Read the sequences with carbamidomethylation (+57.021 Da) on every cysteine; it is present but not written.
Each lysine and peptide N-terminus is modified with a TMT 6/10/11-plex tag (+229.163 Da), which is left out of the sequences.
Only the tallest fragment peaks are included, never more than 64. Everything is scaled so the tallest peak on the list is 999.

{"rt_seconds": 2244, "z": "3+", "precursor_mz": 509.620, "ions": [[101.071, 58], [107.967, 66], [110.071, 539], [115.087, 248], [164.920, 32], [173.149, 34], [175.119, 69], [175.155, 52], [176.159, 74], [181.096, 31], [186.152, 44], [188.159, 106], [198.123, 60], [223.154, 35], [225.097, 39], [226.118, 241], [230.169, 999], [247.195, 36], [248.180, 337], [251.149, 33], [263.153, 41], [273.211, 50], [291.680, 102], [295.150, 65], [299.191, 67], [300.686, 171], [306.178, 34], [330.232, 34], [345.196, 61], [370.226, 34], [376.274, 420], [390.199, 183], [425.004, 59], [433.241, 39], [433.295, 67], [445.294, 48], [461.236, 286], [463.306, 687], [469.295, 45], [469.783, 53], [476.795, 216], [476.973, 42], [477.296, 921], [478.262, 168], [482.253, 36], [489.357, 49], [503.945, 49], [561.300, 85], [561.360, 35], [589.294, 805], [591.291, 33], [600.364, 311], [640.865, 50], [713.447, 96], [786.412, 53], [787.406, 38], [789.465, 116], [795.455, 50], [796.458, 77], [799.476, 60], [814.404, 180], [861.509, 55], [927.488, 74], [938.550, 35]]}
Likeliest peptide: CAQPQLHSK
Assignment confidence: high
PTMs: only the fixed ones | Monoisotopic mass: 1525.8441 Da | Explained intensity: 61% | Backbone bonds with an ion: 7 of 8
Peak assignments: {"230.169": "intact tag", "589.294": "b_3", "463.306": "y_2", "110.071": "imm(H)", "376.274": "y_1", "600.364": "y_3", "461.236": "b_2", "226.118": "int(QP)", "390.199": "b_1", "814.404": "b_5", "300.686": "y_3²⁺", "291.680": "y_3-H2O²⁺", "713.447": "y_4", "561.300": "a_3", "927.488": "b_6", "198.123": "int(QP-CO)", "101.071": "imm(Q)", "786.412": "a_5", "469.783": "y_6²⁺", "503.945": "precursor-NH3³⁺", "445.294": "y_2-H2O", "225.097": "int(HS)", "433.241": "a_2", "938.550": "y_6", "223.154": "y_2-H2O²⁺", "251.149": "int(LH)"}

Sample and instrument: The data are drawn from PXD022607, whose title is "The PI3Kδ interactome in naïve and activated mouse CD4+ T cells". The sample derives from Mus musculus. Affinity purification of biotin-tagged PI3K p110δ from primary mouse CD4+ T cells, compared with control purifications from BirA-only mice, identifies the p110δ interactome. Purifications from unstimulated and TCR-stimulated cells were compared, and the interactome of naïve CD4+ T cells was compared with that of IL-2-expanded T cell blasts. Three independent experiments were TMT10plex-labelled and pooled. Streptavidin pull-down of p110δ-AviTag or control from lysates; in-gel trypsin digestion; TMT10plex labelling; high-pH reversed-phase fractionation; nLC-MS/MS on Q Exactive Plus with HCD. Conditions of this sample: material: CD4+ T cell blasts; extract: streptavidin affinity purification; mixed: p110δ-AviTag vs control pull-down, unstimulated vs TCR-stimulated. For digestion, trypsin was used. Instrument: Q Exactive Plus (fragmentation by HCD).